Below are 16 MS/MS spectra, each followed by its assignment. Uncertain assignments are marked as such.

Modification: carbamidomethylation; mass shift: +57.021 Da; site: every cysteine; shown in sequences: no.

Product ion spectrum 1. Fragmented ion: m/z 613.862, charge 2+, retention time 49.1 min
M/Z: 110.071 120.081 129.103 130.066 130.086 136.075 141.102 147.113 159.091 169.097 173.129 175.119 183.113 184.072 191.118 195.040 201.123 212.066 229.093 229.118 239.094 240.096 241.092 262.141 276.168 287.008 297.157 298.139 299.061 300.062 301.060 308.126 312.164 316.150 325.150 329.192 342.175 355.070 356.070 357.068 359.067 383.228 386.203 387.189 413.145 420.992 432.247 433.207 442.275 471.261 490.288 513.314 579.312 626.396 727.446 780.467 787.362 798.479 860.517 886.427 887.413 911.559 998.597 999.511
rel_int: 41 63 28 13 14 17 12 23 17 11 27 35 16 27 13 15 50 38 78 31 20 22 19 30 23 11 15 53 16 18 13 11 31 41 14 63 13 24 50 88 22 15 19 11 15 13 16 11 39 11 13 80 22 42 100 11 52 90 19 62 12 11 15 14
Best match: LDSLATLALPGR (confidence 0.99)
Annotated peaks: 175.119 y1; 201.123 a2; 229.118 b2; 298.139 b3-H2O; 312.164 y3-NH3; 316.150 b3; 329.192 y3; 387.189 internal DSLA; 442.275 y4; 513.314 y5; 626.396 y6; 727.446 y7; 780.467 y8-H2O; 798.479 y8; 911.559 y9; 998.597 y10

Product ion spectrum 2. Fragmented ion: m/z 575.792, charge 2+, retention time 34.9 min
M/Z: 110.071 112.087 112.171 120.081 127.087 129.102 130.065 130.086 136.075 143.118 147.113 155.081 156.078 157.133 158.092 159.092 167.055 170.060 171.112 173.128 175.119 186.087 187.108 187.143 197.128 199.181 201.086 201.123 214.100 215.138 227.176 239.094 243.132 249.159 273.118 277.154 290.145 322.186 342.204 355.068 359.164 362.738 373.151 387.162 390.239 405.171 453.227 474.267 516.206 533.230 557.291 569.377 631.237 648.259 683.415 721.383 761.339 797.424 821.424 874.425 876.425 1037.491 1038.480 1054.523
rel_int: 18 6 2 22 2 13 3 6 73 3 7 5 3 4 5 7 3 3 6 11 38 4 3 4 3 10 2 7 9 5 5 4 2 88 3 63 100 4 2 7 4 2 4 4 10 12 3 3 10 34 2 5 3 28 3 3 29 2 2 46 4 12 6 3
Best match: IYLIDQN[Deamidated]DR (confidence 0.99)
Annotated peaks: 112.087 imm. R-NH3; 136.075 imm. Y; 158.092 y1-NH3; 175.119 y1; 199.181 internal LI-CO; 227.176 internal LI; 249.159 a2; 273.118 y2-NH3; 277.154 b2; 290.145 y2; 342.204 internal LID; 387.162 y3-H2O; 390.239 b3; 405.171 y3; 516.206 y4-NH3; 533.230 y4; 631.237 y5-NH3; 648.259 y5; 761.339 y6; 874.425 y7; 1037.491 y8

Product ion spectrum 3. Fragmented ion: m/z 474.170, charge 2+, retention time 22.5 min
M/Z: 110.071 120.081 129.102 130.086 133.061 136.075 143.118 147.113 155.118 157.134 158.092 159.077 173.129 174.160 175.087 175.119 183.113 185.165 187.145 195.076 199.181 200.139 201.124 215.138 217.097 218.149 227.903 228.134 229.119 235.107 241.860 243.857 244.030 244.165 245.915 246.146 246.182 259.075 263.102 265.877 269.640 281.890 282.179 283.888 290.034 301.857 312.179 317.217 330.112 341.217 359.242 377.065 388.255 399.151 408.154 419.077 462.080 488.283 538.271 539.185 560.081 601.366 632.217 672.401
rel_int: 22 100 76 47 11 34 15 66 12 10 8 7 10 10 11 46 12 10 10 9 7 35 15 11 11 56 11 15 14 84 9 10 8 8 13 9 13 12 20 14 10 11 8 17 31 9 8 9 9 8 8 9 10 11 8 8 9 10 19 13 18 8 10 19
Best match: DFEDAVAK, carrying an iron(III) ion in place of three protons (+52.911 Da) at an undetermined site (confidence 0.90)
Annotated peaks: 120.081 imm. F; 129.102 y1-H2O; 130.086 y1-NH3; 147.113 y1; 200.139 y2-H2O; 201.124 y2-NH3; 218.149 y2; 235.107 a2; 263.102 b2; 317.217 y3; 388.255 y4; 560.081 b4

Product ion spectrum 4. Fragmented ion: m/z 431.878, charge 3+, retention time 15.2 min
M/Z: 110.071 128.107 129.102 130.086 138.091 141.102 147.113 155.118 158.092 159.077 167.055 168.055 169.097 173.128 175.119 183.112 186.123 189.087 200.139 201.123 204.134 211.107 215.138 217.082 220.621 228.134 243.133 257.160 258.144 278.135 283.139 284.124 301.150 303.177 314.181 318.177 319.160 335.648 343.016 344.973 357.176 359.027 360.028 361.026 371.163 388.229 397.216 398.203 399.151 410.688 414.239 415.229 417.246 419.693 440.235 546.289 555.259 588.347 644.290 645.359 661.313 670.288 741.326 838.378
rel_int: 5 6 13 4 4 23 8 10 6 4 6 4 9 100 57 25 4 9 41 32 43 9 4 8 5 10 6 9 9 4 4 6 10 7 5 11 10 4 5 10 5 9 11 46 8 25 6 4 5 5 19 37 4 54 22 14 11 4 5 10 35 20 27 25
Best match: NLEVPADDHQR (confidence 0.99)
Annotated peaks: 110.071 imm. H; 158.092 y1-NH3; 175.119 y1; 200.139 a2; 211.107 b2-NH3; 220.621 y3^2+; 228.134 b2; 278.135 y4^2+; 284.124 internal PAD; 303.177 y2; 335.648 y5^2+; 357.176 b3; 371.163 y6^2+; 399.151 internal PADD; 410.688 y7-H2O^2+; 419.693 y7^2+; 440.235 y3; 555.259 y4; 670.288 y5; 741.326 y6; 838.378 y7

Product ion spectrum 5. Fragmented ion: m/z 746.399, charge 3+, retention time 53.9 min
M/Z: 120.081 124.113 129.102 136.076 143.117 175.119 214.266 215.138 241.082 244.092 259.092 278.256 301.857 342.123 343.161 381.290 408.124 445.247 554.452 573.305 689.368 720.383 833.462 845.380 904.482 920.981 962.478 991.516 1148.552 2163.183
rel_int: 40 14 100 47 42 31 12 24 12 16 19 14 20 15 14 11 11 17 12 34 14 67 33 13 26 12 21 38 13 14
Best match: GIPQVHVQDTGISALFQQAAR selected as M+1 (confidence 0.85)
Annotated peaks: 120.081 imm. F; 143.117 a2; 175.119 y1; 244.092 internal QD; 343.161 internal VQD; 445.247 y4; 573.305 y5; 689.368 y13^2+; 720.383 y6; 833.462 y7; 904.482 y8; 920.981 y17^2+; 991.516 y9

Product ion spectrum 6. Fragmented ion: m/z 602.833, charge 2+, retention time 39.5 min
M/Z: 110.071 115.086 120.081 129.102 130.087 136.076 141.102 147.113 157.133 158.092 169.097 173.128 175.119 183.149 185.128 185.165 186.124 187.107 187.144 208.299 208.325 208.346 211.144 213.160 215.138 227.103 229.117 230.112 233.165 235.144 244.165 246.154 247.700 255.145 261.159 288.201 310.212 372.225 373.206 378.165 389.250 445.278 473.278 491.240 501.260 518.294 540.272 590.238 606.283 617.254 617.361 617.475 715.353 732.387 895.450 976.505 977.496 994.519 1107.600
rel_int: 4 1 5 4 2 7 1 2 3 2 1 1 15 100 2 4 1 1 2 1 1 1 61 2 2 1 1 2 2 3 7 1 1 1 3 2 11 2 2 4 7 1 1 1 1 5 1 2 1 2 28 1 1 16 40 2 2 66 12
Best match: PIVYDVETLR (confidence 0.99)
Annotated peaks: 136.076 imm. Y; 158.092 y1-NH3; 175.119 y1; 183.149 a2; 185.165 internal IV-CO; 187.144 internal TL-CO; 211.144 b2; 213.160 internal IV; 215.138 internal TL; 229.117 internal VE; 288.201 y2; 310.212 b3; 372.225 y3-NH3; 378.165 internal VYD; 389.250 y3; 445.278 a4; 473.278 b4; 518.294 y4; 617.361 y5; 732.387 y6; 895.450 y7; 976.505 y8-H2O; 977.496 y8-NH3; 994.519 y8; 1107.600 y9

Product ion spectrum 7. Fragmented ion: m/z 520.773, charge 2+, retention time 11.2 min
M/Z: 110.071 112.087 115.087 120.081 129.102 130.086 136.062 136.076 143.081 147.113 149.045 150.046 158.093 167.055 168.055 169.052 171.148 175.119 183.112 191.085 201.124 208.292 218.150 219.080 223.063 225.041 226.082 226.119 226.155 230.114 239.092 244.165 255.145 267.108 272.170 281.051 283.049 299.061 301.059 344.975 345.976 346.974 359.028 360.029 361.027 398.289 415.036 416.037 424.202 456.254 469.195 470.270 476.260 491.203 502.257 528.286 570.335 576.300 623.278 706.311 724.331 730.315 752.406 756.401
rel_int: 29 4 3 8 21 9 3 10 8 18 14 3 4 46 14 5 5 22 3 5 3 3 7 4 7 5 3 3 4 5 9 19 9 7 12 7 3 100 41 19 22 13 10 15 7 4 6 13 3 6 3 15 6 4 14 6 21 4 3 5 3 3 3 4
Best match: HEN[Deamidated]AAVTVAK (confidence 0.65)
Annotated peaks: 110.071 imm. H; 129.102 y1-H2O; 130.086 y1-NH3; 147.113 y1; 201.124 y2-NH3; 218.150 y2; 267.108 b2; 623.278 b6; 706.311 b7-H2O; 724.331 b7

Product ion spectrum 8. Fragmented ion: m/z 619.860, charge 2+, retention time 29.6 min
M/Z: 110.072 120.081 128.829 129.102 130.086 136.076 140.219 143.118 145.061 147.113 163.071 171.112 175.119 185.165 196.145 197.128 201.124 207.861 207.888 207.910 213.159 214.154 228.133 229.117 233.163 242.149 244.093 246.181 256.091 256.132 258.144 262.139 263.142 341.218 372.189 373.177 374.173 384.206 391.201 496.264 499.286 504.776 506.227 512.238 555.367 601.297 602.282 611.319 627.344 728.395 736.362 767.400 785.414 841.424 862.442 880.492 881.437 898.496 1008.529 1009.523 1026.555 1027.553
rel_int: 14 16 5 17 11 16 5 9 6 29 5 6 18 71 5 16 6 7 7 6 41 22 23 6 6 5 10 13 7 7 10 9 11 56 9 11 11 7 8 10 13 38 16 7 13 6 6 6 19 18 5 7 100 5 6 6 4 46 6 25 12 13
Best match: IVQIGTQN[Ammonia-loss]GVVK (confidence 0.70)
Annotated peaks: 129.102 y1-H2O; 130.086 y1-NH3; 143.118 internal IG-CO; 147.113 y1; 171.112 internal IG; 185.165 a2; 213.159 b2; 214.154 internal QI-CO; 228.133 internal VQ; 242.149 internal QI; 246.181 y2; 341.218 b3; 384.206 y8-H2O^2+; 499.286 y5; 504.776 y10-H2O^2+; 627.344 y6; 728.395 y7; 767.400 y8-H2O; 785.414 y8; 880.492 y9-H2O; 898.496 y9; 1009.523 y10-NH3; 1026.555 y10; 1027.553 y10 isotope

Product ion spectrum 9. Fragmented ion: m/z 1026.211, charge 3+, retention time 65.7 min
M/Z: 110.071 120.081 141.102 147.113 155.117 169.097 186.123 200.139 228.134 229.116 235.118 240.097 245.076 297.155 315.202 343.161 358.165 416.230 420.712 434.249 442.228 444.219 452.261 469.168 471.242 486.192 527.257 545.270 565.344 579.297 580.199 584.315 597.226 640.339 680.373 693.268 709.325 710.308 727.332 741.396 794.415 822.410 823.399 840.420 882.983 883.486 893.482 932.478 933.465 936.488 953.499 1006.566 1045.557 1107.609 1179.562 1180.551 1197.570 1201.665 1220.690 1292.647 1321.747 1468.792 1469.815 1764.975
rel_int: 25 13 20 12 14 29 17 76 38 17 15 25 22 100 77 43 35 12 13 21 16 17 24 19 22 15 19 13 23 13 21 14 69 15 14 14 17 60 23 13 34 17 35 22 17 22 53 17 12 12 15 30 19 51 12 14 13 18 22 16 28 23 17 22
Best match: QQDNQLIIDELPAQFTLTIVNDIHPAK selected as M+2 (confidence 0.99)
Annotated peaks: 110.071 imm. H; 120.081 imm. F; 141.102 internal PA-CO; 147.113 y1; 169.097 internal PA; 200.139 y2-H2O; 229.116 internal ID; 235.118 internal HP; 240.097 b2-NH3; 245.076 internal DE; 297.155 internal PAQ; 315.202 y3; 343.161 internal NDI; 434.249 y4-H2O; 442.228 internal IVND; 444.219 internal PAQF; 452.261 y4; 469.168 b4-NH3; 471.242 internal IIDE; 486.192 b4; 545.270 internal PAQFT; 565.344 y5; 597.226 b5-NH3; 680.373 y6; 709.325 b6-H2O; 710.308 b6-NH3; 727.332 b6; 794.415 y7; 822.410 b7-H2O; 823.399 b7-NH3; 840.420 b7; 882.983 y16^2+; 883.486 y16^2+ isotope; 893.482 y8; 953.499 b8; 1006.566 y9; 1107.609 y10; 1179.562 b10-H2O; 1180.551 b10-NH3; 1197.570 b10; 1220.690 y11; 1292.647 b11-H2O; 1321.747 y12; 1764.975 y16

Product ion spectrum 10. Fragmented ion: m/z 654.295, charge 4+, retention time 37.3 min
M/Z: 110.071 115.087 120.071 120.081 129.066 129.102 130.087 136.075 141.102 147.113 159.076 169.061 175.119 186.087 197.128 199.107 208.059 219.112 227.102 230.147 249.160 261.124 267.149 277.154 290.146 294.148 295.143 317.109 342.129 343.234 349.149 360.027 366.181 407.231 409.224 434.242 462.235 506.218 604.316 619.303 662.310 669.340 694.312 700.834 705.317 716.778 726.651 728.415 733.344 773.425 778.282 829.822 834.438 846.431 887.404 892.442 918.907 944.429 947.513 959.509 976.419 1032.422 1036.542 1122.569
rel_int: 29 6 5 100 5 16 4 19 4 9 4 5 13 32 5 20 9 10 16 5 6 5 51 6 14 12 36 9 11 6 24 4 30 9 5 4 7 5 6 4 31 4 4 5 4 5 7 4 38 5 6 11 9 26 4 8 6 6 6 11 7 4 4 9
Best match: FFAAPEN[Deamidated]GTYDYHQEDAHILM[Oxidation]K (confidence 0.95)
Annotated peaks: 110.071 imm. H; 120.081 imm. F; 129.102 y1-H2O; 130.087 y1-NH3; 136.075 imm. Y; 147.113 y1; 159.076 internal GT; 199.107 internal PE-CO; 219.112 internal FA; 227.102 internal PE; 230.147 y2-CH4SO; 261.124 internal LM[Oxidation]; 267.149 a2; 294.148 y2; 295.143 b2; 342.129 internal PEN[Deamidated]; 343.234 y3-CH4SO; 366.181 b3; 407.231 y3; 619.303 y10^2+; 700.834 y11^2+; 726.651 y18^3+; 728.415 y6; 918.907 y15^2+; 944.429 y16-CH4SO^2+; 976.419 y16^2+; 1036.542 y9-CH4SO

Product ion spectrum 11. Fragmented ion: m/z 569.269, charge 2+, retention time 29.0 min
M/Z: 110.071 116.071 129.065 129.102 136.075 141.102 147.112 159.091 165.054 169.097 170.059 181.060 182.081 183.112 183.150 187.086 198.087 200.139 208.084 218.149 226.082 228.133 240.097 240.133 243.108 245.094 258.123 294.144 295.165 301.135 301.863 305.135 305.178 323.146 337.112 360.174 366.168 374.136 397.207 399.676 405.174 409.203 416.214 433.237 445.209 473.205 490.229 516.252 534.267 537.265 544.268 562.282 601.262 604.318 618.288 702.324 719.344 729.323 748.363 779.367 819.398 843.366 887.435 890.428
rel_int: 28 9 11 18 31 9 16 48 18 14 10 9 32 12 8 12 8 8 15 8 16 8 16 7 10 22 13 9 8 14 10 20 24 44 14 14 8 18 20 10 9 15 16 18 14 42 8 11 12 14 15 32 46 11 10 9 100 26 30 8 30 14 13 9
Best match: M[Oxidation]PEVQQNIY (confidence 0.98)
Annotated peaks: 136.075 imm. Y; 182.081 y1; 245.094 b2; 295.165 y2; 374.136 b3; 409.203 y3; 445.209 a4; 473.205 b4; 537.265 y4; 601.262 b5; 729.323 b6; 779.367 b7-CH4SO; 843.366 b7

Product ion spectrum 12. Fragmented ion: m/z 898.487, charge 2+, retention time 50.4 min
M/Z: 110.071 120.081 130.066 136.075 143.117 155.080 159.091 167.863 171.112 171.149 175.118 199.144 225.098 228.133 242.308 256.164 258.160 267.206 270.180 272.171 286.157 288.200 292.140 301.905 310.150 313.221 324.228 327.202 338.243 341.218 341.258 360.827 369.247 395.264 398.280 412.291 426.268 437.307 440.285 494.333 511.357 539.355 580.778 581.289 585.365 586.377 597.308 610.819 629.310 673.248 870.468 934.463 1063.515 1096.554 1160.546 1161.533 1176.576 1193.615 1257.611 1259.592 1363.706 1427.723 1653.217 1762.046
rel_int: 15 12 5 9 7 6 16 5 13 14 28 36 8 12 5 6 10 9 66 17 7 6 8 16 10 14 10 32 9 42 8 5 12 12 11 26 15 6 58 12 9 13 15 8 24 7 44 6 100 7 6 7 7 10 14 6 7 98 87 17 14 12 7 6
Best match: no reliable match

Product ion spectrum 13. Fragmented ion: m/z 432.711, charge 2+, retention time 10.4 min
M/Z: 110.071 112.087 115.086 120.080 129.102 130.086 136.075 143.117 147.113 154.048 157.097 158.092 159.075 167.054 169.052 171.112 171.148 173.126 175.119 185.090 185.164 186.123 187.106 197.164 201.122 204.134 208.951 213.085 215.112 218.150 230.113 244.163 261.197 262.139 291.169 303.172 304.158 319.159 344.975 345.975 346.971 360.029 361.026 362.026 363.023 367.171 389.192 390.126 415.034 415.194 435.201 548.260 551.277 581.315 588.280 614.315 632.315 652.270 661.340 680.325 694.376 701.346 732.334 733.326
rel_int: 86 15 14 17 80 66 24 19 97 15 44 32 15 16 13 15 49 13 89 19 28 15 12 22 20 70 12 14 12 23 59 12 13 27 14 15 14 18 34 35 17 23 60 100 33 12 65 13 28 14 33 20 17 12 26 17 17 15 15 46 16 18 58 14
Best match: SPEM[Dioxidation]VAAK (confidence 0.85)
Annotated peaks: 129.102 y1-H2O; 130.086 y1-NH3; 147.113 y1; 157.097 a2; 185.090 b2; 201.122 y2-NH3; 218.150 y2; 389.192 y7^2+; 551.277 y5; 680.325 y6

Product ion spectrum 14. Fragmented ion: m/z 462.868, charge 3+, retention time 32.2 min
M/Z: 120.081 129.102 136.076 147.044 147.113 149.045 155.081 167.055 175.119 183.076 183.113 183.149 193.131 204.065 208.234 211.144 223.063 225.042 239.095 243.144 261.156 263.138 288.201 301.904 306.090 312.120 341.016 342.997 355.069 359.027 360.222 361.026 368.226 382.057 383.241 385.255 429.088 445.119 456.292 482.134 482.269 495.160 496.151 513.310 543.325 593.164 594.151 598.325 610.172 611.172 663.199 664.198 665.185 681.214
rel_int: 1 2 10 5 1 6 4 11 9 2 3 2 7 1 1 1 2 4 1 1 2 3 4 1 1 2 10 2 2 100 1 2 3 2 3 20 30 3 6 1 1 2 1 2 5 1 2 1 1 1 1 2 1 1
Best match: QAELDAYSAPIR and an iron(III) ion in place of three protons (+52.911 Da), position not fixed by the fragments (confidence 0.90)
Annotated peaks: 136.076 imm. Y; 175.119 y1; 183.076 b2-NH3; 193.131 y3^2+; 288.201 y2; 368.226 y3-NH3; 382.057 b3; 385.255 y3; 456.292 y4; 543.325 y5; 610.172 b5; 663.199 b6-H2O

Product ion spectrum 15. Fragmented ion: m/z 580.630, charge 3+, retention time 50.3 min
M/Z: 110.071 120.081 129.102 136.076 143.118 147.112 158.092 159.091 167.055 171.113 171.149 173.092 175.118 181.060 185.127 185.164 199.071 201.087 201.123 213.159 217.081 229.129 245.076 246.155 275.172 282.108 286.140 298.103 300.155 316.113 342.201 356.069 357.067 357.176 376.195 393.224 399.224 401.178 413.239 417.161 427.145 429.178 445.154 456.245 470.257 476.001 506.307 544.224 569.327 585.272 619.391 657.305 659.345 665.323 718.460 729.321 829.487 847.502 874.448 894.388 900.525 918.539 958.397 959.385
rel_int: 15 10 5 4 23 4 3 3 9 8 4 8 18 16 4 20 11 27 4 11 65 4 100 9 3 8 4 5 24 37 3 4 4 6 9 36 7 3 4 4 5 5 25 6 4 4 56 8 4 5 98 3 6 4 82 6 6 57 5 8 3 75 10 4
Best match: GIDALVVIGGDGSYM[Oxidation]GAK selected as M+1 (confidence 0.85)
Annotated peaks: 129.102 y1-H2O; 136.076 imm. Y; 143.118 a2; 147.112 y1; 171.113 b2; 201.123 y2-NH3; 275.172 y3; 286.140 b3; 357.176 b4; 470.257 b5; 569.327 b6; 585.272 y5; 665.323 y7-CH4SO; 729.321 y7; 894.388 y10-CH4SO; 958.397 y10

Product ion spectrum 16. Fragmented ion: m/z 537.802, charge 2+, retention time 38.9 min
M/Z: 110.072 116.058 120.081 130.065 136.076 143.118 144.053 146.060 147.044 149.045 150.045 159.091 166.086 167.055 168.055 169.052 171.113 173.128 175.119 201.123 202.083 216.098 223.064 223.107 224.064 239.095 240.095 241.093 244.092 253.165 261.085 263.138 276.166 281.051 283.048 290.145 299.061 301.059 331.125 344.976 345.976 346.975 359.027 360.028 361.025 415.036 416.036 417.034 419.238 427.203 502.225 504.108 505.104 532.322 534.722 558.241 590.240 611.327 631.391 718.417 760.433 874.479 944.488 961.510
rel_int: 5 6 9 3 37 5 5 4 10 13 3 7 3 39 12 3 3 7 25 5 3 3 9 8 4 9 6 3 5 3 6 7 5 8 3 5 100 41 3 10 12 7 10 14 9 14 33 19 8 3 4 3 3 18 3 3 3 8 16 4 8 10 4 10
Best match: LSNEVIRPF (confidence 0.99)
Annotated peaks: 120.081 imm. F; 166.086 y1; 173.128 a2; 201.123 b2; 263.138 y2; 419.238 y3; 532.322 y4; 631.391 y5; 760.433 y6; 874.479 y7; 944.488 y8-NH3; 961.510 y8

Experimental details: Digestion: trypsin. Instrument used: Q Exactive. Fragmentation used: HCD.